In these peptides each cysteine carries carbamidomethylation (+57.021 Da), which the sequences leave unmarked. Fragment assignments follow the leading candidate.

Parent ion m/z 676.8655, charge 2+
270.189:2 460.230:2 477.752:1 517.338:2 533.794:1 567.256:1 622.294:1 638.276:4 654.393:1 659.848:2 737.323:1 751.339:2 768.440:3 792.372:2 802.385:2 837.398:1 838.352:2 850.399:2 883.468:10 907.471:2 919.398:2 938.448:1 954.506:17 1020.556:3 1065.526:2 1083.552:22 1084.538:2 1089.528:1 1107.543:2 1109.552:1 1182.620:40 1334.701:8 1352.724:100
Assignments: y(5) 517.338 | y(6) +H 654.393 | y(7) +N 768.440 | y(8) +D 883.468 | y(9) +A 954.506 | y(9) 2+ 477.752 | y(10) +E 1083.552 | y(11) +V 1182.620 | b(11) 1107.543 | y(10)-H2O 1065.526 | b(11)-H2O 1089.528 | precursor 1352.724
What it could be:
1) GIVEADNHALSVK | very strong, 99%
Mods: none
Calculated monoisotopic mass: 1351.7096 Da
Precursor error: +5.1 ppm
Cleavages seen: 8 of 12
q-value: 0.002
Precursor neutral mass: 1351.716 Da
Termini: one end was not made by the enzyme

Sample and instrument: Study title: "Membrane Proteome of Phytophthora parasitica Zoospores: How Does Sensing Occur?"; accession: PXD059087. The sample is from Phytophthora nicotianae. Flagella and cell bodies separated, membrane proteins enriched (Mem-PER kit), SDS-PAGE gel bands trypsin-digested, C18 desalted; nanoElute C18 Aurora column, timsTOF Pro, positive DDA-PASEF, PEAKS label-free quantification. Sample details: material: zoospore flagella membrane fraction; time: zoospore stage; medium: V8 liquid medium, then 2% water agar for 7 days, zoospores released in water; extract: membrane-enriched (Mem-PER), SDS-PAGE gel band in-gel tryptic digest. The digest was prepared with trypsin. The data come from timsTOF Pro.